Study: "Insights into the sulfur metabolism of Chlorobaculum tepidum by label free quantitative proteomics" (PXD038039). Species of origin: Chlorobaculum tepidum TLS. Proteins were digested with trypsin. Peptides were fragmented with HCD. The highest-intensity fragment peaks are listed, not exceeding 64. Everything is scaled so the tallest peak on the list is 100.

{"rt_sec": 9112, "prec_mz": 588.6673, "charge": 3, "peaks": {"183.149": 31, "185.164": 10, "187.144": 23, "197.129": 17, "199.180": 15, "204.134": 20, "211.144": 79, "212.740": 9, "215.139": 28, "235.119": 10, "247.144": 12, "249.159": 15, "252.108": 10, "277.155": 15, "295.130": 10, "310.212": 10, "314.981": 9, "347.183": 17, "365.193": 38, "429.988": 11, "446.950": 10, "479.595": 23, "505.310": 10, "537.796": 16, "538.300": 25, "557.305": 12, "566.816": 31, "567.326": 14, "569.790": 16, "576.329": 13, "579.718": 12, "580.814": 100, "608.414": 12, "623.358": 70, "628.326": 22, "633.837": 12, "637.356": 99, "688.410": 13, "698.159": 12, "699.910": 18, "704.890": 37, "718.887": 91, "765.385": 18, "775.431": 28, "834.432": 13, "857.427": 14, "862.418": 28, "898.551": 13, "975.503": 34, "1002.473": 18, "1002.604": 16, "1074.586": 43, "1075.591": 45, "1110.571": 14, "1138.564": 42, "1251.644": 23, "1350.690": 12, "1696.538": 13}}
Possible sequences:
1. GLKPVIHYDHLYLVP	0.90
Modifications: none | Elemental formula: C86H130N20O20 | Theoretical neutral mass: 1762.9770 Da | Precursor mass error: +1.7 ppm | From protein: Glutamate 5-kinase (proB, Q8KCG4) | Residues: 347-361 | Organism: Chlorobaculum tepidum | Neutral mass: 1762.980 Da
Fragment ions:
b10^2: 580.814
b11^2: 637.356
b12^2: 718.887
y9-H2O: 1138.564
y2: 215.139
b13^2: 775.431
y10-H2O: 1251.644
y2-H2O: 197.129
y9-H2O^2: 569.790
b6: 608.414
y3-H2O: 310.212